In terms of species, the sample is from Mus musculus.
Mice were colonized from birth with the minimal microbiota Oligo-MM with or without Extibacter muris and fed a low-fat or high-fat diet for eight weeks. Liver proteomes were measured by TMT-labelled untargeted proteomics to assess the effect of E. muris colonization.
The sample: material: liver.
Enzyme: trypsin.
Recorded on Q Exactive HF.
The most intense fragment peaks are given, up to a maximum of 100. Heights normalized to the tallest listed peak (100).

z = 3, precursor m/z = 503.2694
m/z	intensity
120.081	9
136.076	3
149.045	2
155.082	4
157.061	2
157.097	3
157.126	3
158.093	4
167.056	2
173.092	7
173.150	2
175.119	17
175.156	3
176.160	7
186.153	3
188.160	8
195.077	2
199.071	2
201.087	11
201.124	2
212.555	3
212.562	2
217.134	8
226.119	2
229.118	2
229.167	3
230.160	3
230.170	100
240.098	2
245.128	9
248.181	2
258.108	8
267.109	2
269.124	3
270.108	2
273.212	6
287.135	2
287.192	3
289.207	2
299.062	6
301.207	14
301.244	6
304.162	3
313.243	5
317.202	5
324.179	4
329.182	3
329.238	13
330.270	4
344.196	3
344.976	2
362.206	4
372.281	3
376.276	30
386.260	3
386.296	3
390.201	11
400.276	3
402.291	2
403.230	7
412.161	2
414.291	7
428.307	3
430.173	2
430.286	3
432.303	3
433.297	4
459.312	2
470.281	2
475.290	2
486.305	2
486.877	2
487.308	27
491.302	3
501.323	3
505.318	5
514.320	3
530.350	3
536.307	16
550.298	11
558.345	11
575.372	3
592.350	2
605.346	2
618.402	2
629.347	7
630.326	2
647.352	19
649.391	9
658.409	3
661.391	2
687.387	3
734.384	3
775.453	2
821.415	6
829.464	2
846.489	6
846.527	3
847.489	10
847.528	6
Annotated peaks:
y1: 175.119
y2: 304.162
y3: 403.230
y4: 550.298
y5: 647.352
y5 2+: 324.179
y6: 734.384
y7: 821.415
b2: 487.308
b3: 558.345
b4: 687.387
b4 2+: 344.196
y1-NH3: 158.093
y2-NH3: 287.135
y5-H2O: 629.347
y5-NH3: 630.326
b2-NH3: 470.281
a1: 330.270
a2: 459.312
a3: 530.350
immonium F: 120.081
cleaved tag: 230.170
Candidate: K(+229.16)EAESSPFVER
Assignment confidence: 90%
Lower-ranked matches: (+229.16)-KEAESSPFVER 10%
These differ only in where the modification sits.
Mods: a TMT 6/10/11-plex tag on K1
Molecular formula: C63[13C]4H107N16[15N]O22
Calculated monoisotopic mass: 1506.7881 Da
Mass error: -1.2 ppm
Explained intensity: 42%
Bond coverage: 9 of 10
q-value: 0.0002
Protein: Endoplasmin (Hsp90b1, P08113)
Protein's organism: Mus musculus